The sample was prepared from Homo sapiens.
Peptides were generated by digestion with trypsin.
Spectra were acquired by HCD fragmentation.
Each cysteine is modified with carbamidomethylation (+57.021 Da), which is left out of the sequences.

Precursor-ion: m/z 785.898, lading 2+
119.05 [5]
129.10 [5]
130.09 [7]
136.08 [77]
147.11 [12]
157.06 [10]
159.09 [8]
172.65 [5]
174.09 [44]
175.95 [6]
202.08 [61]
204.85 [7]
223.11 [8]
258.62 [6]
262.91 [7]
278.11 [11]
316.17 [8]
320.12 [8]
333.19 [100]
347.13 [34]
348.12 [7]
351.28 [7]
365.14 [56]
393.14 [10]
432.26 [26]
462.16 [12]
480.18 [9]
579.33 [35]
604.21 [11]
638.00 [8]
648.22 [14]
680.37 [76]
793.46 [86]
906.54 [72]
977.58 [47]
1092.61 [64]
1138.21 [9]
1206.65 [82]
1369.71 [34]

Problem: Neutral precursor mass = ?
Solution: Applying (m/z − 1.00728) × 2 yields 1569.781 Da.

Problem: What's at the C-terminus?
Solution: Lysine, i.e. K.

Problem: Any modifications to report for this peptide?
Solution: No, none to report.

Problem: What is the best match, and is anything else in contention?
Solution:
* NSYNDALLTFVWK | firm

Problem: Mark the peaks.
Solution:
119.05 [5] unassigned
129.10 [5] y1-H2O
130.09 [7] y1-NH3
136.08 [77] Y immonium
147.11 [12] y1
157.06 [10] unassigned
159.09 [8] W immonium
172.65 [5] unassigned
174.09 [44] a2
175.95 [6] unassigned
202.08 [61] b2
204.85 [7] unassigned
223.11 [8] unassigned
258.62 [6] unassigned
262.91 [7] unassigned
278.11 [11] internal-YN
316.17 [8] y2-NH3
320.12 [8] unassigned
333.19 [100] y2
347.13 [34] b3-H2O
348.12 [7] b3-NH3
351.28 [7] unassigned
365.14 [56] b3
393.14 [10] internal-YND
432.26 [26] y3
462.16 [12] b4-NH3
480.18 [9] unassigned
579.33 [35] y4
604.21 [11] unassigned
638.00 [8] unassigned
648.22 [14] b6-NH3
680.37 [76] y5
793.46 [86] y6
906.54 [72] y7
977.58 [47] y8
1092.61 [64] y9
1138.21 [9] unassigned
1206.65 [82] y10
1369.71 [34] y11

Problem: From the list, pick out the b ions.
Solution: b2 and b3.